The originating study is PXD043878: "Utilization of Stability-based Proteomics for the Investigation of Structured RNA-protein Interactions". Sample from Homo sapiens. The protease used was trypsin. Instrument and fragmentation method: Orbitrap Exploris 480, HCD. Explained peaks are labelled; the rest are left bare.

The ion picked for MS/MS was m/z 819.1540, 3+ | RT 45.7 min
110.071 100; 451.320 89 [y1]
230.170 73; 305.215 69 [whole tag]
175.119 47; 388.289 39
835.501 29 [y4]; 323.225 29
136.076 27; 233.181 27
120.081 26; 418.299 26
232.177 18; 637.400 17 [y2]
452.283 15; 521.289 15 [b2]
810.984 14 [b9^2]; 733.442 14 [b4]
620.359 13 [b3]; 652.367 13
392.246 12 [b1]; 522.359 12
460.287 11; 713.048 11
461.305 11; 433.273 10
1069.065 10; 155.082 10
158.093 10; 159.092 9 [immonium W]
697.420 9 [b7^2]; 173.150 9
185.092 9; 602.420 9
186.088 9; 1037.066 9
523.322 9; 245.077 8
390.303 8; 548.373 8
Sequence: [TMTpro]-SEVIK[TMTpro]NNLNPTWK[TMTpro]
Estimated confidence: almost certain, 99%
PTMs: a TMTpro tag on the N-terminus, a TMTpro tag on K5 and a TMTpro tag on K13
Molecular formula: C93[13C]21H186N22[15N]6O30
Monoisotopic mass: 2454.4416 Da
Cleavages seen: 8 of 12
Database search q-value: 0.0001
Source protein: Copine-1 (CPNE1, Q99829)
Position in protein: 178-190
Residues the ladder does not order: K5-N7, L8-N9, P10-T11